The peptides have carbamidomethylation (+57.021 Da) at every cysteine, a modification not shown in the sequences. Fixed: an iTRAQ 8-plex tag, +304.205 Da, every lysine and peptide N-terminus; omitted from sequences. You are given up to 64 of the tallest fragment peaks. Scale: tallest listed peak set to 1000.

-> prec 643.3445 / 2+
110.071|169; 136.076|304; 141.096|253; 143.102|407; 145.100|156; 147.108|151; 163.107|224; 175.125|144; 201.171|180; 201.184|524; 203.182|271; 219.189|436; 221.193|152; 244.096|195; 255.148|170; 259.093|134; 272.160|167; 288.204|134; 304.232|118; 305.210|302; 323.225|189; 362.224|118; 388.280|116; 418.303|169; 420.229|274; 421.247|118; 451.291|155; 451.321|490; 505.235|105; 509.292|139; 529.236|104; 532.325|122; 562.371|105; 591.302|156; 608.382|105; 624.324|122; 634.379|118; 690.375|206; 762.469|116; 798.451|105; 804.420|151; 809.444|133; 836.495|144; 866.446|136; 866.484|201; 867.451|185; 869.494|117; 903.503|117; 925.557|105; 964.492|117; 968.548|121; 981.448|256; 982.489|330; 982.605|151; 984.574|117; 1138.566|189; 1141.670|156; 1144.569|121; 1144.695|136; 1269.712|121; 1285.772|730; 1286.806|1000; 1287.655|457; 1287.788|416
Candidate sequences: {"DGFVYQPR": "strong"}
Modified residues: only the fixed ones
Chemical formula: C52[13C]7H88N15[15N]O16
Mass error: -1.9 ppm
Explained intensity: 6%
Order not fixed by the main ion series: V4-R8
Peaks accounted for: 809.444 (y6) | 866.446 (y7) | 624.324 (b3) | 255.148 (y2-NH3) | 136.076 (imm Y)

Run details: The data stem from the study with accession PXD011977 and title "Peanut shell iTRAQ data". The sample analysed here came from Arachis hypogaea. Sample details: run type: fraction series; material: shell; extract: high-pH reversed-phase peptide fraction; itraq channels: mixed treatment conditions. Digestion enzyme: trypsin. The instrument in this experiment was TripleTOF 5600.